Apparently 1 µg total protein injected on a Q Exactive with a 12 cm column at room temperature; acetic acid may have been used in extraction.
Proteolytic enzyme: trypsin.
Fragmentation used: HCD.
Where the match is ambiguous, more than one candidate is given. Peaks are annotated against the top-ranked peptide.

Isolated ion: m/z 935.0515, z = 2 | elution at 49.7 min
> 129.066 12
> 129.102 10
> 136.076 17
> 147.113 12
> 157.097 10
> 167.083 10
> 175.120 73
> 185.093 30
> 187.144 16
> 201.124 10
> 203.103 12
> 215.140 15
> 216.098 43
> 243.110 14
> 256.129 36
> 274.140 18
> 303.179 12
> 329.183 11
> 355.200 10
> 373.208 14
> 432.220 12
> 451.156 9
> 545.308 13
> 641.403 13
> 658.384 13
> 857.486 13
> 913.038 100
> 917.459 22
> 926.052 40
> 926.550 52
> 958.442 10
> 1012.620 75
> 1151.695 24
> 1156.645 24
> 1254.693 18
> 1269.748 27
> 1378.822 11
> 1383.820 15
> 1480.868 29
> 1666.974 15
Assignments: 175.120 (y_1 +R); 1012.620 (y_9); 641.403 (y_11(2+) +LR); 1666.974 (y_15); 203.103 (b_2 +TT); 274.140 (b_3 +A); 373.208 (b_4 +V); 857.486 (b_8); 1254.693 (b_12); 1480.868 (b_14 +LL); 1151.695 (y_10-NH3); 1378.822 (y_12-NH3); 185.093 (b_2-H2O); 256.129 (b_3-H2O); 355.200 (b_4-H2O); 926.052 (prec-H2O(2+)); 926.550 (prec-NH3(2+)); 187.144 (LT-CO internal); 201.124 (VT internal); 215.140 (LT internal); 216.098 (TN internal); 329.183 (TNL internal)
Peptide candidates:
  TTAVTNLRPNSVLLTIR (very high, 99%)
Precursor mass error: +2.2 ppm
Matched intensity: 63%
Cleavages seen: 8 of 16
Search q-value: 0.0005
Precursor neutral mass: 1868.088 Da
Residues whose order the peaks leave open: T5-N6, L7-R8, P9-V12, T15-I16